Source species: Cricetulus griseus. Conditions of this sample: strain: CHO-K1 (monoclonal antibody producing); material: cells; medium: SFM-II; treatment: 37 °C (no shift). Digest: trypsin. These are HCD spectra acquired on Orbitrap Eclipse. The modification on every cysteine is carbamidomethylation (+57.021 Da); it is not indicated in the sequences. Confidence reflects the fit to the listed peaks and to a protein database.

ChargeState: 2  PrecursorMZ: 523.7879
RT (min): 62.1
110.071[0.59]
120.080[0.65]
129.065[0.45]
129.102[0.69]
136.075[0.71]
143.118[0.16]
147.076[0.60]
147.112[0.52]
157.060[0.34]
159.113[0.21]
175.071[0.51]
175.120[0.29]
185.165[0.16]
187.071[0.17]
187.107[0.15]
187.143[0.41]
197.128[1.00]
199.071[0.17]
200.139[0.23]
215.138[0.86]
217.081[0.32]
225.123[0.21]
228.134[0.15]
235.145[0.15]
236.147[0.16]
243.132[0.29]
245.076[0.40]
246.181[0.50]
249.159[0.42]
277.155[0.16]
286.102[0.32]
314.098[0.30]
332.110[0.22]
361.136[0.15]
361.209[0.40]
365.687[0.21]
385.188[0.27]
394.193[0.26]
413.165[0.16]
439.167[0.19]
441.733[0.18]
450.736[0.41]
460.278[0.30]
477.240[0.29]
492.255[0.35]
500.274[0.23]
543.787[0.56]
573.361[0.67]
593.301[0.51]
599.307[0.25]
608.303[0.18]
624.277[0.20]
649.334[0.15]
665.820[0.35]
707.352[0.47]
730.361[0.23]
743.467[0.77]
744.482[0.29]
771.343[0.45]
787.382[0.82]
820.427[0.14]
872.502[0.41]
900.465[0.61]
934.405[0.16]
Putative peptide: SSEGILVDVK, probability 0.99
Elemental formula: C45H79N11O17; Precursor mass error: -4.1 ppm; Share of listed intensity explained: 29%; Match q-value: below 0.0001
Peak assignments: {"147.112": "y1", "246.181": "y2", "361.209": "y3", "460.278": "y4", "573.361": "y5", "743.467": "y7", "872.502": "y8", "175.071": "b2", "361.136": "b4", "900.465": "b9", "129.102": "y1-18", "157.060": "b2-18", "286.102": "b3-18", "147.076": "a2"}